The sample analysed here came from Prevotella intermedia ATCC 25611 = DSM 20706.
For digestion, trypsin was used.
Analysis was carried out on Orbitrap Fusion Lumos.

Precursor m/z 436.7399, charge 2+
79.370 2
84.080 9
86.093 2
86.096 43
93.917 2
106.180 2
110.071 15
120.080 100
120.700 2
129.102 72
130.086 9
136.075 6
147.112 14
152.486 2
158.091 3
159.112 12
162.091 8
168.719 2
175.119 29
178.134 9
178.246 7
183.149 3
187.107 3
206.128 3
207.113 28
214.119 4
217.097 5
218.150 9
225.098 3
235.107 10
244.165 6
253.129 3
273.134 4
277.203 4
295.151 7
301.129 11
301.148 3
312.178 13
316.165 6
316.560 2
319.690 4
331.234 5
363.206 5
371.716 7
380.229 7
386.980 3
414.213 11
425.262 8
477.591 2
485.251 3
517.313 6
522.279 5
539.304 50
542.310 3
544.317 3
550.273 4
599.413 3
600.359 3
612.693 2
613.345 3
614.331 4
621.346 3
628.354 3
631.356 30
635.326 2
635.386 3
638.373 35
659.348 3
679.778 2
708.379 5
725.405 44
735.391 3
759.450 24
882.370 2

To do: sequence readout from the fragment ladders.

Since the precursor at m/z 436.7399 has charge 2+, its neutral mass is 871.465 Da.

The y-ion series, read from the C-terminus, with a start of 19.018 (water plus a proton):
y1 175.119: +156.101 = R
y2 312.178: +137.059 = H
y3 425.262: +113.084 = L/I
y4 539.304: +114.042 = N
y5 638.373: +99.069 = V
y6 725.405: +87.032 = S
Remaining mass between the last y ion and MH+: 147.07 = F

Assigned peptide FSVNIHR, theoretical mass 871.466 Da. The ladders do not distinguish L from I.

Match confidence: confident
Labelled peaks:
86.10  immonium L/I
110.07  immonium H
120.08  immonium F
158.09  y1-NH3
159.11  int SV-CO
175.12  y1
187.11  int SV
207.11  a2
214.12  int VN
217.10  b2-H2O
235.11  b2
295.15  y2-NH3
301.15  int SVN
312.18  y2
316.17  b3-H2O
319.69  y5²⁺
363.21  y6²⁺
425.26  y3
522.28  y4-NH3
539.30  y4
621.35  y5-NH3
638.37  y5
708.38  y6-NH3
725.41  y6
Probable co-eluting peptide: IKNWLAK/2 at m/z 436.77, with y1 147.11, y2 218.15, y3 331.23, y4 517.31, b4 542.31, y5 631.36, y6 759.45